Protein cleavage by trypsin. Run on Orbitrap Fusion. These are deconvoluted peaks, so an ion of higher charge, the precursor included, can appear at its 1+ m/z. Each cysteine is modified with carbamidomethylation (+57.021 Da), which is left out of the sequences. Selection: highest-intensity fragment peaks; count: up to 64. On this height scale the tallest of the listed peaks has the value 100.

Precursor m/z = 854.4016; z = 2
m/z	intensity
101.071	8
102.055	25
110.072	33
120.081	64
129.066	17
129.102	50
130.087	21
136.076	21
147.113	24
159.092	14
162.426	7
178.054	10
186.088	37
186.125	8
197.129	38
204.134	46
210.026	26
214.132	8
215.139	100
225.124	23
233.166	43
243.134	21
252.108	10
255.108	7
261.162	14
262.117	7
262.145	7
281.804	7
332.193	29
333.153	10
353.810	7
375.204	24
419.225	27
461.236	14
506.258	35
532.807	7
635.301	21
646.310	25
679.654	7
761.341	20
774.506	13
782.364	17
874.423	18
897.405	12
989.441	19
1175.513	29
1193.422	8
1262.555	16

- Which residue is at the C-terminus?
  Lysine, K.

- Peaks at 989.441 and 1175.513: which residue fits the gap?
  Gap: 186.072 | Match: tryptophan (W) | Residue mass: 186.079

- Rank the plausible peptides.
  IFNASWDIDGQAQDK (near certain, 99%)

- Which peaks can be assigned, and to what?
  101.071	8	immonium Q
102.055	25	n/a
110.072	33	n/a
120.081	64	immonium F
129.066	17	n/a
129.102	50	y1-H2O
130.087	21	y1-NH3
136.076	21	n/a
147.113	24	y1
159.092	14	immonium W
162.426	7	n/a
178.054	10	n/a
186.088	37	n/a
186.125	8	n/a
197.129	38	n/a
204.134	46	n/a
210.026	26	n/a
214.132	8	n/a
215.139	100	n/a
225.124	23	n/a
233.166	43	a2
243.134	21	n/a
252.108	10	n/a
255.108	7	n/a
261.162	14	b2
262.117	7	n/a
262.145	7	y2
281.804	7	n/a
332.193	29	n/a
333.153	10	FNA internal
353.810	7	n/a
375.204	24	b3
419.225	27	n/a
461.236	14	y4
506.258	35	n/a
532.807	7	n/a
635.301	21	n/a
646.310	25	y6
679.654	7	n/a
761.341	20	y7
774.506	13	n/a
782.364	17	n/a
874.423	18	y8
897.405	12	n/a
989.441	19	y9
1175.513	29	y10
1193.422	8	n/a
1262.555	16	y11

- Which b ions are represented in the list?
  b2 and b3.